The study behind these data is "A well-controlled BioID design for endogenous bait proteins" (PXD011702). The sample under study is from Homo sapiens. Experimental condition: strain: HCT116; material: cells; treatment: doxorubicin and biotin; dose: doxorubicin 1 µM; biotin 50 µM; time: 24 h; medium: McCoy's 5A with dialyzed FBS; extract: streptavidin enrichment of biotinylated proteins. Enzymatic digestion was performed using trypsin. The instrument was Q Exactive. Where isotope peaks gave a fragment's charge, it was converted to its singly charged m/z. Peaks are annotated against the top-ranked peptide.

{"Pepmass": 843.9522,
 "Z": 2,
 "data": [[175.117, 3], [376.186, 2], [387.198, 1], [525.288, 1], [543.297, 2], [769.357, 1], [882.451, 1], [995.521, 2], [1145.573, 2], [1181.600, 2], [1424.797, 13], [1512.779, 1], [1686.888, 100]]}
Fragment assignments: 175.117 is y1 +R, 387.198 is y3 +PD, 543.297 is y4 +R, 1424.797 is y11, 376.186 is b3 +FDL, 1512.779 is b12, 525.288 is y4-H2O, 769.357 is y6-NH3, 995.521 is y8-NH3, 1181.600 is y9-NH3, 1686.888 is parent
Candidates, best first:
1. FDLLWLIQDRPDR (90%)
Modifications: none | Calculated monoisotopic mass: 1685.8889 Da | Intensity explained: 98% | Bond coverage: 5 of 12 | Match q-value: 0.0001 | Organism: Homo sapiens